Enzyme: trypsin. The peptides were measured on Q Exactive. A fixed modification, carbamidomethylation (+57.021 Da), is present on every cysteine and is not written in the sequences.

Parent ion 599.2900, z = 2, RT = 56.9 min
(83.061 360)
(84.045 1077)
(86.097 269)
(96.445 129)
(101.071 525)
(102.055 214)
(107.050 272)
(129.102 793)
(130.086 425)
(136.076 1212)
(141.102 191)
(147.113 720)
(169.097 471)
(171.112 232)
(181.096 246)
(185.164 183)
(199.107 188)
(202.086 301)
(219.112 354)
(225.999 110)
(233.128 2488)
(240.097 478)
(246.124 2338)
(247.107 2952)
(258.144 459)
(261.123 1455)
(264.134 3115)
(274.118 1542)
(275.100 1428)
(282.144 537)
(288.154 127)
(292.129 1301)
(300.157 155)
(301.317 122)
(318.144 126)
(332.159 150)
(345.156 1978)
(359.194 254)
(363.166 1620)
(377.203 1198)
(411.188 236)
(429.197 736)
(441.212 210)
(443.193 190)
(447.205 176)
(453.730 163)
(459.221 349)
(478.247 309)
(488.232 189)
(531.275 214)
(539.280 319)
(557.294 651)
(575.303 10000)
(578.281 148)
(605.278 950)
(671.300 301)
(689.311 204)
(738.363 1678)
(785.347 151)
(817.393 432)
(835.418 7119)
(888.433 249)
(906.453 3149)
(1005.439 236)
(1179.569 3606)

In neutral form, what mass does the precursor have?
From (m/z − 1.00728) × 2 we get 1196.565 Da.

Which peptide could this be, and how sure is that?
QYAPYPTTEK, probability 99%

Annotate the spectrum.
ion	m/z
imm E-H2O	84.045
a1	101.071
imm E	102.055
y1-H2O	129.102
y1-NH3	130.086
imm Y	136.076
int. AP-CO	141.102
y1	147.113
int. AP	169.097
int. PT-CO	171.112
int. PT-H2O	181.096
int. PT	199.107
int. PY-CO	233.128
y2-H2O	258.144
int. PY	261.123
a2	264.134
b2-H2O	274.118
b2-NH3	275.100
int. PTT-H2O	282.144
y5 2+	288.154
b2	292.129
int. PTT	300.157
int. YAP	332.159
b3-H2O	345.156
y3-H2O	359.194
b3	363.166
y3	377.203
int. PTTE	429.197
b4-NH3	443.193
y8 2+	453.730
int. PYPT	459.221
y4	478.247
y5-H2O	557.294
y5	575.303
b5-H2O	605.278
int. PYPTTE	689.311
y6	738.363
y7	835.418
y8-H2O	888.433
y8	906.453

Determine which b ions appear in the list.
b2 and b3.

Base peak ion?
m/z 575.303 is y5: the last 5 residues (PTTEK), charge 1+.

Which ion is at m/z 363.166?
The peak at m/z 363.166 comes from b3, that is, the first 3 residues (QYA), charge 1+.